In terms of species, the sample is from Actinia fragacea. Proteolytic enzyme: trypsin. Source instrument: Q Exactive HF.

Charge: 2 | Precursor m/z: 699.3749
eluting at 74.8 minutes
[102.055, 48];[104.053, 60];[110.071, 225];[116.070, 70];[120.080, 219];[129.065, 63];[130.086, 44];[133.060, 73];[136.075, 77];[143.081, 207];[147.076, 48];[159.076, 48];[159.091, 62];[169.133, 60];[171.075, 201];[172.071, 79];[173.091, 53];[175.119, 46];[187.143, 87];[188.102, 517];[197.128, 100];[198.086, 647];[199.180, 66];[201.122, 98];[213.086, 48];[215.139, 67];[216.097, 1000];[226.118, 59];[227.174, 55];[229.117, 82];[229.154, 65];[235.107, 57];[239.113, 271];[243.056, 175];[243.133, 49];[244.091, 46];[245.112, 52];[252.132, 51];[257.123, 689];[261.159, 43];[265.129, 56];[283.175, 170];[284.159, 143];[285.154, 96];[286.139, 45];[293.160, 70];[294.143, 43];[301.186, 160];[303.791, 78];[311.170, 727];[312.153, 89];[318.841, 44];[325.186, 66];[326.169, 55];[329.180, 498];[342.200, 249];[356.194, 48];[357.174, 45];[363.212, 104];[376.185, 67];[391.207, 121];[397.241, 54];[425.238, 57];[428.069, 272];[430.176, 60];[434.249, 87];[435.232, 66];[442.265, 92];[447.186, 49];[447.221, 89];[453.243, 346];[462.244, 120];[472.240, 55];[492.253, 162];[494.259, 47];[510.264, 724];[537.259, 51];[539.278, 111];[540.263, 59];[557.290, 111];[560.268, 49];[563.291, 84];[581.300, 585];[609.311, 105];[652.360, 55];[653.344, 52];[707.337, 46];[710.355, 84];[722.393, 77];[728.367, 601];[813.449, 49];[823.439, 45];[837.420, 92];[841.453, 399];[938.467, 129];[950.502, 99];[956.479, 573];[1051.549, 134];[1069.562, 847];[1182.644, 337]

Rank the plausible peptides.
NTILDLFAGPVHT
Confidence: 0.99
Could also be: -

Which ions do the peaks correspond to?
y1-H2O 102.055 | immonium H 110.071 | immonium F 120.080 | internal AG 129.065 | internal PV-CO 169.133 | internal TI-CO 187.143 | a2 188.102 | internal PV 197.128 | b2-H2O 198.086 | internal IL-CO 199.180 | internal LD-CO 201.122 | internal TI 215.139 | b2 216.097 | internal AGP 226.118 | internal IL 227.174 | internal LD 229.117 | y2-H2O 239.113 | y2 257.123 | internal LF 261.159 | a3 301.186 | b3-H2O 311.170 | b3-NH3 312.153 | internal AGPV 325.186 | b3 329.180 | internal ILD 342.200 | y3 356.194 | internal DLF 376.185 | internal GPVH 391.207 | b4-NH3 425.238 | y4-H2O 435.232 | b4 442.265 | internal DLFA 447.221 | y4 453.243 | y5-H2O 492.253 | y5 510.264 | b5-H2O 539.278 | b5-NH3 540.263 | b5 557.290 | y6-H2O 563.291 | y6 581.300 | b6-H2O 652.360 | b6-NH3 653.344 | y7-H2O 710.355 | y7 728.367 | y8-H2O 823.439 | y8 841.453 | y9-H2O 938.467 | y9 956.479 | y10-H2O 1051.549 | y10 1069.562 | y11 1182.644

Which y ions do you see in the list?
y2, y3, y4, y5, y6, y7, y8, y9, y10 and y11.

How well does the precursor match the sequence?
The calculated m/z comes out at 699.3748, for an error of +0.1 ppm.

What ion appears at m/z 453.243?
For m/z 453.243, the assignment is y4: the last 4 residues (PVHT), charge 1+.

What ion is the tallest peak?
Ion: b2. m/z: 216.097. Corresponds to the first 2 residues (NT), charge 1+.